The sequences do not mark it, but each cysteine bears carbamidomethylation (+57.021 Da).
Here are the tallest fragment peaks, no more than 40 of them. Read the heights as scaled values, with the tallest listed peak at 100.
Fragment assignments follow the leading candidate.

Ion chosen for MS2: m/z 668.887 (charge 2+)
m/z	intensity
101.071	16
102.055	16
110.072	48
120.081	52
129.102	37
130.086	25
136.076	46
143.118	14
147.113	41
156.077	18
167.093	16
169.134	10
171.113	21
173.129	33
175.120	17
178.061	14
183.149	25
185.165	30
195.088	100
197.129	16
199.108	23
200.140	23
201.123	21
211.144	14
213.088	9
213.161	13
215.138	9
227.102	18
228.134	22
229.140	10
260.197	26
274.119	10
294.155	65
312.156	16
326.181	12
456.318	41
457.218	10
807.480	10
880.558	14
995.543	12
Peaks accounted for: 147.113 (y1), 260.197 (y2), 456.318 (y4), 880.558 (y8), 195.088 (b2), 294.155 (b3), 457.218 (b4), 129.102 (y1-18), 130.086 (y1-17), 167.093 (a2), 169.134 (internal-PV-28), 183.149 (internal-LP-28), 185.165 (internal-VL-28), 197.129 (internal-PV), 211.144 (internal-LP), 213.088 (internal-PD), 213.161 (internal-VL), 312.156 (internal-PDV), 110.072 (H immonium), 136.076 (Y immonium)
Best candidate: GHVYPDVLPVLK
Chance of being right: 99%
Monoisotopic mass: 1335.7551 Da
Intensity explained: 62%
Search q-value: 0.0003
Source protein: Enolase-phosphatase E1 (F58H1.3, Q21012)
Protein positions: 121-132
Species: Caenorhabditis elegans
Measured neutral mass: 1335.759 Da
Order not fixed by the main ion series: G1-H2, P5-L8, P9-V10

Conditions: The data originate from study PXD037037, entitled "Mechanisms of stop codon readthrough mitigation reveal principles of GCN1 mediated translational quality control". The study covers Caenorhabditis elegans and Homo sapiens. Peptides were produced with trypsin as the protease. Instrument: Q Exactive HF; fragmentation: HCD.